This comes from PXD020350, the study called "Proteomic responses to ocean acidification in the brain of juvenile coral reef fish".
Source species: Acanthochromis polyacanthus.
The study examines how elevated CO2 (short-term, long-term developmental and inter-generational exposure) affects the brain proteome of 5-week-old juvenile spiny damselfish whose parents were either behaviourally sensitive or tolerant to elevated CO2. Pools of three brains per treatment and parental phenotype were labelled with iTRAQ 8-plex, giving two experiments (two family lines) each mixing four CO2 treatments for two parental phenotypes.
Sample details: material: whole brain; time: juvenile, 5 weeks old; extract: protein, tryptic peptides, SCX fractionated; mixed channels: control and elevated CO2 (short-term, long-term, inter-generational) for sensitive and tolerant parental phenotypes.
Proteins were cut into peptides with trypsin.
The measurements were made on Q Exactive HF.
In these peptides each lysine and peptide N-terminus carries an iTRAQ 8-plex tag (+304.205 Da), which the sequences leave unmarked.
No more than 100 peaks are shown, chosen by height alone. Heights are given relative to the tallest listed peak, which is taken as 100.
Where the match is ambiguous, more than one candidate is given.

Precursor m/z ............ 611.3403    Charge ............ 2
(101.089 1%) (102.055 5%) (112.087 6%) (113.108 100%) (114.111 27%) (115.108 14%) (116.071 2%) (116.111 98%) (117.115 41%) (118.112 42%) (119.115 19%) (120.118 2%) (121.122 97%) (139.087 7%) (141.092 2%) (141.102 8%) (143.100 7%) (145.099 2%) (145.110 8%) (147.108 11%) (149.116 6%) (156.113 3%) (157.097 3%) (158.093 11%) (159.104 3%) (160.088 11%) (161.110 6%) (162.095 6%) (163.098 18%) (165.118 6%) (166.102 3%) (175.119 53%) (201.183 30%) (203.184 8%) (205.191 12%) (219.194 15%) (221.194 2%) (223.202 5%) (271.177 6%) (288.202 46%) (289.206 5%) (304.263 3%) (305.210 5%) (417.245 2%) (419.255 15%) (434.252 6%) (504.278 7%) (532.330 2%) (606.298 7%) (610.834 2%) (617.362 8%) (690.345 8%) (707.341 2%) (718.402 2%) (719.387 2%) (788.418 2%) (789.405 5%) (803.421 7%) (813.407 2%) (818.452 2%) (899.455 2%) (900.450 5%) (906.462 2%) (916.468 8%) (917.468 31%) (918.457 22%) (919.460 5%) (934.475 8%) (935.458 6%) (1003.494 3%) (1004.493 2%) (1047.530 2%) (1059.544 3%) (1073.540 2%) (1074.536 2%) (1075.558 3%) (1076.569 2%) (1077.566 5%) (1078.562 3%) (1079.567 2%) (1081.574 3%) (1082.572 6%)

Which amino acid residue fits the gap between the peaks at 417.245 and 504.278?
Spacing 87.033 -> serine (S), residue mass 87.032.

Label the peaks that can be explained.
- immonium E, 102.055
- immonium R-NH3, 112.087
- tag reporter, 113.108
- tag reporter, 114.111
- tag reporter, 115.108
- tag reporter, 116.111
- tag reporter, 117.115
- tag reporter, 118.112
- tag reporter, 119.115
- tag reporter, 120.118
- tag reporter, 121.122
- y1-NH3+, 158.093
- y1+, 175.119
- y2-NH3+, 271.177
- y2+, 288.202
- y2+ 13C, 289.206
- tag ion, 305.210
- y3+, 417.245
- b1+, 419.255
- y4+, 504.278
- y6+, 690.345
- b4+, 718.402
- y7+, 803.421
- b6-H2O+, 916.468
- b6+, 934.475

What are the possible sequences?
NLGESEIR (99%)

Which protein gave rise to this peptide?
26S proteasome non-ATPase regulatory subunit 6 (A0A3Q1HBB2), residues 94 to 101.